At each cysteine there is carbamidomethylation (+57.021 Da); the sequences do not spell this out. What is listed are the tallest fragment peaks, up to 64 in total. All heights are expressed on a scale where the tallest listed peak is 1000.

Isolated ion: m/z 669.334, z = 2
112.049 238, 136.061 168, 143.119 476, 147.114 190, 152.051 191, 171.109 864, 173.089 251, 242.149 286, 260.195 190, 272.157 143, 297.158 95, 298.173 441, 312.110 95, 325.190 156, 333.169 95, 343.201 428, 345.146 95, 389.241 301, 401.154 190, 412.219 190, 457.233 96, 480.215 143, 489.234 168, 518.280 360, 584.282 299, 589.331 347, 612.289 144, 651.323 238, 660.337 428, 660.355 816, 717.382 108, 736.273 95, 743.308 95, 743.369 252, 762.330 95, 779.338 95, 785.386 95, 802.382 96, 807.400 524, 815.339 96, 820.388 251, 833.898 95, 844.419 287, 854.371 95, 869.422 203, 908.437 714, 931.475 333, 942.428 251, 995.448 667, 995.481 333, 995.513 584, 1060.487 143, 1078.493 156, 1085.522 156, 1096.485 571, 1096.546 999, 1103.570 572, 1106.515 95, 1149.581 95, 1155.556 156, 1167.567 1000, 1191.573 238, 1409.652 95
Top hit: AVATSTM(ox)AAEEIK [0.99]
Matched intensity: 50%
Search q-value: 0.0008
Protein: PTS system galactitol-specific EIIB component (gatB, P0A436)
Protein positions: 12-24
Species: Escherichia coli
Specificity: one end was not made by the enzyme
Residues the ladder does not order: A1-V2
Peak annotations:
112.049 238 unknown, 136.061 168 unknown, 143.119 476 a2, 147.114 190 y1, 152.051 191 unknown, 171.109 864 b2, 173.089 251 unknown, 242.149 286 b3, 260.195 190 y2, 272.157 143 unknown, 297.158 95 unknown, 298.173 441 unknown, 312.110 95 unknown, 325.190 156 b4-H2O, 333.169 95 unknown, 343.201 428 b4, 345.146 95 unknown, 389.241 301 y3, 401.154 190 unknown, 412.219 190 b5-H2O, 457.233 96 unknown, 480.215 143 unknown, 489.234 168 y9-H2O 2+, 518.280 360 y4, 584.282 299 y11 2+, 589.331 347 unknown, 612.289 144 unknown, 651.323 238 unknown, 660.337 428 precursor-H2O 2+, 660.355 816 y6, 717.382 108 unknown, 736.273 95 unknown, 743.308 95 unknown, 743.369 252 unknown, 762.330 95 unknown, 779.338 95 unknown, 785.386 95 unknown, 802.382 96 b9-H2O, 807.400 524 y7, 815.339 96 unknown, 820.388 251 b9, 833.898 95 unknown, 844.419 287 unknown, 854.371 95 unknown, 869.422 203 unknown, 908.437 714 y8, 931.475 333 y9-CH4SO, 942.428 251 unknown, 995.448 667 unknown, 995.481 333 y9, 995.513 584 unknown, 1060.487 143 unknown, 1078.493 156 b11, 1085.522 156 unknown, 1096.485 571 unknown, 1096.546 999 unknown, 1103.570 572 unknown, 1106.515 95 unknown, 1149.581 95 unknown, 1155.556 156 unknown, 1167.567 1000 y11, 1191.573 238 b12, 1409.652 95 unknown

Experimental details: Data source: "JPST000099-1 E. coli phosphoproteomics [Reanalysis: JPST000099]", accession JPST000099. Biological source: Escherichia coli. Sample conditions: extract: phosphopeptide enrichment. Digestion was done with trypsin. Data were collected on TripleTOF 5600.